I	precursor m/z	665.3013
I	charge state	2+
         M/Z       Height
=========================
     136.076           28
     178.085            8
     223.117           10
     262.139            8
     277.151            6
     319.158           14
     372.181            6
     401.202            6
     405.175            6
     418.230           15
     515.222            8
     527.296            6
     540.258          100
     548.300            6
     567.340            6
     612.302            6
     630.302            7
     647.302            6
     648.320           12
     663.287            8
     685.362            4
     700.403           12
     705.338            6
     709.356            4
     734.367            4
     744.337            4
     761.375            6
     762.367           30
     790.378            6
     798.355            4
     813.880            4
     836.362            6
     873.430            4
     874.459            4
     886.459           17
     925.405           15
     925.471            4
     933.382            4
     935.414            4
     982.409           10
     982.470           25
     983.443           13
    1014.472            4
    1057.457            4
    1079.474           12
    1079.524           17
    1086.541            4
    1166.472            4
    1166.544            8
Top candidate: YSPGYNTEVGDK
Confidence: very high
Mods: none; Elemental formula: C58H84N14O22; Error: -0.3 ppm; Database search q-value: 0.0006; Source protein: NADH dehydrogenase [ubiquinone] 1 alpha subcomplex subunit 10, mitochondrial (NDUFA10, O95299); Protein positions: 339-350; Protein's organism: Homo sapiens; Precursor neutral mass: 1328.588 Da; Stretches of unproven order: P3-G4, T7-E8, D11-K12
Fragment ions: y2 262.139, y3 319.158, y4 418.230, y6 648.320, y7 762.367, y10^2 540.258, y11 1166.544, b4 405.175, y4-17 401.202, y6-18 630.302, b11-17 1166.472, imm(Y) 136.076

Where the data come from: Derived from Homo sapiens. Tryptic digest of 4 µg cell lysate injected directly onto a 2 m, 100 µm i.d. monolithic silica C18 capillary column; 8 h gradient at 500 nL/min; TripleTOF 5600; triplicate measurements. The sample: strain: induced pluripotent stem cell line 606A1, passage 46; material: cell lysate. For digestion, trypsin was used. These spectra were measured on TripleTOF 5600.